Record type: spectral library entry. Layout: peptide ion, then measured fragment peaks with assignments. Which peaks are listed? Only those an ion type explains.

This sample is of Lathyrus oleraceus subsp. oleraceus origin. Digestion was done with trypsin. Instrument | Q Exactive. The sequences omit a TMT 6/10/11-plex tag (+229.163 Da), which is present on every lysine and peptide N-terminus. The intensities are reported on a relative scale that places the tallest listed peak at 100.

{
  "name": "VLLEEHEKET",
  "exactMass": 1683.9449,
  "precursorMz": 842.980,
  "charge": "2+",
  "peaks": [[110.072, 5, "H immonium"], [230.170, 100, "intact tag"], [301.244, 30, "a1"], [329.239, 47, "b1"], [396.151, 5, "internal EEH"], [442.323, 36, "b2"], [527.413, 2, "a3"], [555.406, 14, "b3"], [606.366, 18, "y3"], [616.352, 3, "internal EKE"], [684.450, 27, "b4"], [717.398, 4, "y4-H2O"], [735.409, 9, "y4"], [753.407, 3, "internal EHEK"], [785.501, 5, "a5"], [813.492, 24, "b5"], [872.465, 12, "y5"], [922.557, 5, "a6"], [950.550, 6, "b6"], [983.497, 3, "y6-H2O"], [1079.598, 8, "b7"], [1356.723, 7, "y9"], [1436.856, 9, "b8"], [1565.900, 9, "b9"], [1684.958, 22, "parent"]]
}
Chance of being right: 0.99

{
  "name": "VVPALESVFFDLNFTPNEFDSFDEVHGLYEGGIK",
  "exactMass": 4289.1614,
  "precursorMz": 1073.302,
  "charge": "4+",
  "peaks": [[110.072, 11, "H immonium"], [120.081, 51, "F immonium"], [201.123, 11, "internal DL-CO"], [212.103, 10, "internal PN"], [228.134, 4, "internal LN"], [229.119, 4, "internal DL"], [230.170, 32, "intact tag"], [234.124, 4, "internal NF-CO"], [243.134, 5, "internal LE"], [244.093, 9, "internal NE"], [262.119, 6, "internal NF"], [263.102, 10, "internal FD"], [267.149, 9, "internal FF-CO"], [295.143, 6, "internal FF"], [301.244, 8, "a1"], [329.238, 38, "b1"], [341.145, 18, "internal PNE"], [350.132, 4, "internal FDS"], [376.276, 34, "y1"], [410.170, 17, "internal FFD"], [411.225, 7, "internal PALE"], [428.307, 67, "b2"], [488.214, 5, "internal PNEF"], [489.359, 5, "y2"], [546.382, 7, "y3"], [596.396, 75, "b4"], [601.842, 4, "y9++"], [603.242, 12, "internal PNEFD"], [603.403, 36, "y4"], [709.482, 44, "b5"], [732.443, 11, "y5"], [838.521, 44, "b6"], [895.510, 27, "y6"], [907.544, 100, "b7-H2O"], [925.554, 50, "b7"], [1006.613, 35, "b8-H2O"], [1008.595, 11, "y7"], [1024.625, 19, "b8"], [1065.614, 42, "y8"], [1171.691, 9, "b9"], [1202.667, 21, "y9"], [1433.799, 4, "b11"]]
}
Chance of being right: 0.99